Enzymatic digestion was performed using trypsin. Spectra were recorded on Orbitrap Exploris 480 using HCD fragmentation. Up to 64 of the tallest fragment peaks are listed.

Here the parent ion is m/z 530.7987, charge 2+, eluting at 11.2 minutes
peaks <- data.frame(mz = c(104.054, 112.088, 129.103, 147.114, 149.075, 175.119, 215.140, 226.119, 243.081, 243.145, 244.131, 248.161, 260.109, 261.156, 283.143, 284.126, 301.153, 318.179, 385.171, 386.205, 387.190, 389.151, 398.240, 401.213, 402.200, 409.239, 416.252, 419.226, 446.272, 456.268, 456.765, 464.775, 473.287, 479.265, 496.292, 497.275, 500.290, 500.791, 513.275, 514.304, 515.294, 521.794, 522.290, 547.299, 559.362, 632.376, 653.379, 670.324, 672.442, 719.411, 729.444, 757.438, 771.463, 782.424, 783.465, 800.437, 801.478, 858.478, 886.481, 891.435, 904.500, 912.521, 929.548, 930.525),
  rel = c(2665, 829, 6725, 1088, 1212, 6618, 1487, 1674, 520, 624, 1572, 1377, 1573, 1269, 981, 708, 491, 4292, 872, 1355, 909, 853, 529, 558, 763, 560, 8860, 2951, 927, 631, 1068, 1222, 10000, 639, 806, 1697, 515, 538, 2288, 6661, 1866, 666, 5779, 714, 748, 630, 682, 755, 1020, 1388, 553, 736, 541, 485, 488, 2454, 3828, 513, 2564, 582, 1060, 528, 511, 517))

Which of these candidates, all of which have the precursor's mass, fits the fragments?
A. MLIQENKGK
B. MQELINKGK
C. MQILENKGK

The answer is B. A count of matched b and y ions gives 3 for A, 8 for B and 5 for C.

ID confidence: 90%
Alternative assignments: MQELIKNGK (5%)
Assignments for the leading candidate: 104.054 -> M immonium, 129.103 -> y_1-H2O, 147.114 -> y_1, 243.081 -> b_2-NH3, 260.109 -> b_2, 389.151 -> b_3, 446.272 -> y_4, 456.268 -> y_8-H2O^2+, 456.765 -> y_8-NH3^2+, 521.794 -> prec-H2O^2+, 522.290 -> prec-NH3^2+, 559.362 -> y_5, 672.442 -> y_6, 783.465 -> y_7-H2O, 801.478 -> y_7, 912.521 -> y_8-NH3, 929.548 -> y_8